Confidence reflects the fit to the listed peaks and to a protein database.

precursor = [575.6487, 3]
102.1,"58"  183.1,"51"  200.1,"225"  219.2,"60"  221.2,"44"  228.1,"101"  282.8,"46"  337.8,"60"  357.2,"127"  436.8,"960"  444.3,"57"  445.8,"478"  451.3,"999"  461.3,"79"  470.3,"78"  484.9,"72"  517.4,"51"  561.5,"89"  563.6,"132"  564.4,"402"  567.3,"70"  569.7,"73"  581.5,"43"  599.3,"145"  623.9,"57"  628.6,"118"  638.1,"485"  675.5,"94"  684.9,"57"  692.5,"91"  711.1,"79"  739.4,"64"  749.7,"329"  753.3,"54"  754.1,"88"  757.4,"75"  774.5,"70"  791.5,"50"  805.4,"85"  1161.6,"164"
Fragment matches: 451.3: y1, 564.4: y2, 282.8: y2²⁺, 692.5: y3, 484.9: y5²⁺, 563.6: y7²⁺, 628.6: y8²⁺, 684.9: y9²⁺, 749.7: y10²⁺, 228.1: b2, 357.2: b3, 470.3: b4, 599.3: b5, 757.4: b7, 517.4: b9²⁺, 1161.6: b10, 638.1: b11²⁺, 675.5: y3-NH3, 739.4: b7-H2O, 200.1: a2, 569.7: precursor-H2O³⁺
Candidates, best first:
1) NIELEGTFEQIK[iTRAQ8plex] - confident
Modifications: an iTRAQ 8-plex tag on K12
Calculated mass: 1723.9299 Da
Mass error: -3.3 ppm
Matched intensity: 61%
Organism: Vitis vinifera

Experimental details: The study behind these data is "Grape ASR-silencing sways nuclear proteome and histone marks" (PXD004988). The sample was taken from Vitis vinifera. The sample: strain: 41B embryogenic cell line; material: nuclei of embryogenic suspension cells; medium: half-strength MS medium with glycerol, maltose and naphthoxyacetic acid; extract: NaCl fraction (nucleosolic proteins); itraq mix: wild type (4 channels) and VvMSA-RNAi (4 channels). The enzyme used for digestion was trypsin. Source instrument: LTQ Orbitrap Velos. The fragment scans are low resolution (about ±0.5 m/z).